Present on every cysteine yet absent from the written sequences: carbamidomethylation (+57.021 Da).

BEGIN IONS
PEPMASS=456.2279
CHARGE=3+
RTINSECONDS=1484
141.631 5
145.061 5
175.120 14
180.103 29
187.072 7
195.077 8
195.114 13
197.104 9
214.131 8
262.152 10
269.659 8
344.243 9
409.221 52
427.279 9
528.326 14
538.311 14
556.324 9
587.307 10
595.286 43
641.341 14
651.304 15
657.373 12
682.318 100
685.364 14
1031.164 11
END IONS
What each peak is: 175.120 y1+ +R, 262.152 y2+ +S, 409.221 y3+ +F, 595.286 y5+ +GE, 682.318 y6+ +S, 214.131 b2+ +GR, 556.324 b5+ +LQT, 685.364 b6+ +E, 197.104 b2-NH3+, 538.311 b5-H2O+, 269.659 b5-H2O++, 528.326 a5+, 657.373 a6+, 145.061 internal SG, 187.072 internal GE
ID: GRLQTESGEFSR (0.99)
Calculated monoisotopic mass: 1365.6637 Da
Matched intensity: 72%
Backbone bonds with an ion: 7 of 11
Protein match: Myosin-2 (Myh2, G3UW82)
Location: 1285-1296
Species: Mus musculus
Measured neutral mass: 1365.662 Da
Residues whose order the peaks leave open: G1-R2, L3-T5, G8-E9

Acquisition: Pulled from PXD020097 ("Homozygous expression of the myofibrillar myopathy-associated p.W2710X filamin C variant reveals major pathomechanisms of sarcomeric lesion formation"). Organism of origin: Mus musculus. The study examines homozygous knock-in mice carrying the myofibrillar myopathy-associated filamin C p.W2711X truncation to uncover mechanisms of sarcomeric lesion formation. Type I and type II fibers were laser-microdissected from soleus muscle of homozygous and wild-type mice and compared by label-free spectral-counting proteomics. Laser microdissection of type I and II soleus fiber sarcoplasm; formic acid lysis, reduction/alkylation, tryptic digestion; ~200 ng peptides on UltiMate 3000 nano LC coupled to Q Exactive, label-free DDA; Mascot search, spectral counting. Sample conditions: material: soleus muscle fiber sarcoplasm, laser-microdissected; extract: tryptic digest. The enzyme used for digestion was trypsin. Note that the instrument was Q Exactive.